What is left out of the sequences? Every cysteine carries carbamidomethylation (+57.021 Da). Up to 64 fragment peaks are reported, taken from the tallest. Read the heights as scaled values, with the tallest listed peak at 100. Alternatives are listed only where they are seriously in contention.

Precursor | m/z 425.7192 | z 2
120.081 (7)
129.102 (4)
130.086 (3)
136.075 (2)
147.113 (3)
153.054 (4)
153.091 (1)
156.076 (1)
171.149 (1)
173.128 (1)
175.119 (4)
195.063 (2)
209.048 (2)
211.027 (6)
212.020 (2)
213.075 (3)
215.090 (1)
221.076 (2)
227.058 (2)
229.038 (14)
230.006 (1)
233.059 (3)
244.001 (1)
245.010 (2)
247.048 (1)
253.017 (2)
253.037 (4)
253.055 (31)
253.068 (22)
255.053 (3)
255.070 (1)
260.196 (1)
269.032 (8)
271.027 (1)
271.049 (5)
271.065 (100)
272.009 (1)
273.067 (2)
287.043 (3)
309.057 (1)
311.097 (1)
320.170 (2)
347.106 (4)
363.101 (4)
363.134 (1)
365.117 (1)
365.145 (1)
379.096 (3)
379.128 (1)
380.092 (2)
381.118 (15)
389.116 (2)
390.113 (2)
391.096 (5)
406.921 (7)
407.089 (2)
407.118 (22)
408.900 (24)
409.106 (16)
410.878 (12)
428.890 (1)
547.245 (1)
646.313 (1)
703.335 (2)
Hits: unknown
Precursor neutral mass: 849.424 Da

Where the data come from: Sample from Homo sapiens. The sample: strain: hTERT ipn02.3 2lambda Schwann cell line; material: cultured Schwann cells; genotype: NF2 knockout; clone: NF2 knockout clone 3; medium: DMEM with 10% fetal bovine serum; extract: multiplexed kinase inhibitor bead (MIB) enrichment. Protease: trypsin. Spectra were recorded on Q Exactive HF using HCD fragmentation.